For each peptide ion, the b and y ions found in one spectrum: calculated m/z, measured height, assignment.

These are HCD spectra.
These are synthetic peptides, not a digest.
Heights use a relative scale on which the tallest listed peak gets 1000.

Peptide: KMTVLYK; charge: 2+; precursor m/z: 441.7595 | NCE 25
```text
* 754.417|1000 = y6
* 623.376|572 = y5
* 147.113|263 = y1
* 310.176|239 = y2
* 736.406|141 = b6
* 573.343|120 = b5
* 423.260|114 = y3
* 522.329|62 = y4
* 260.143|52 = b2
* 460.259|32 = b4
* 361.190|8 = b3
```

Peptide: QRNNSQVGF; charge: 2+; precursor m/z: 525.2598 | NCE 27
```text
* 728.343|1000 = b6
* 223.108|771 = y2
* 827.412|604 = b7
* 364.675|439 = b6++
* 166.086|405 = y1
* 414.210|238 = b7++
* 322.176|234 = y3
* 884.433|218 = b8
* 600.285|138 = b5
* 442.720|95 = b8++
* 513.253|68 = b4
* 300.646|65 = b5++
* 285.167|31 = b2
* 257.130|11 = b4++
* 537.267|11 = y5
* 399.210|8 = b3
```

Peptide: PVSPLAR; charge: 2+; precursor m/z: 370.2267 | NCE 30
```text
* 543.325|1000 = y5
* 642.393|388 = y6
* 456.293|292 = y4
* 197.128|250 = b2
* 175.119|108 = y1
* 284.160|79 = b3
* 228.650|45 = y4++
* 246.156|23 = y2
* 359.240|19 = y3
* 272.166|16 = y5++
```

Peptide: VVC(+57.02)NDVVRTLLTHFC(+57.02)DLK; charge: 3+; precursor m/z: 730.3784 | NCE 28
```text
* 995.995|1000 = y16++
* 965.469|385 = b16++
* 260.197|323 = y2
* 915.980|181 = y15++
* 199.144|171 = b2
* 1045.530|141 = y17++
* 147.113|94 = y1
* 1033.514|91 = y8
* 920.429|85 = y7
* 858.959|73 = y14++
* 682.323|67 = y5
* 1022.011|62 = b17++
* 702.377|62 = y11++
* 819.382|59 = y6
* 801.445|58 = y13++
* 359.175|57 = b3
* 522.269|52 = b9++
* 1269.698|36 = b11
* 751.911|32 = y12++
* 410.195|31 = y6++
* 460.718|31 = y7++
* 535.254|30 = y4
* 907.956|19 = b15++
* 754.406|17 = b13++
* 1370.746|14 = b12
* 588.245|13 = b5
* 517.260|12 = y8++
* 578.811|10 = b10++
```

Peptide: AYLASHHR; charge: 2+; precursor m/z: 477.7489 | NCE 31
```text
* 607.306|1000 = y5
* 720.390|818 = y6
* 235.108|617 = b2
* 536.269|488 = y4
* 360.699|407 = y6++
* 175.119|235 = y1
* 304.157|213 = y5++
* 442.230|194 = y7++
* 312.178|173 = y2
* 348.192|154 = b3
* 449.237|143 = y3
* 268.638|73 = y4++
* 883.453|30 = y7
* 419.229|17 = b4
```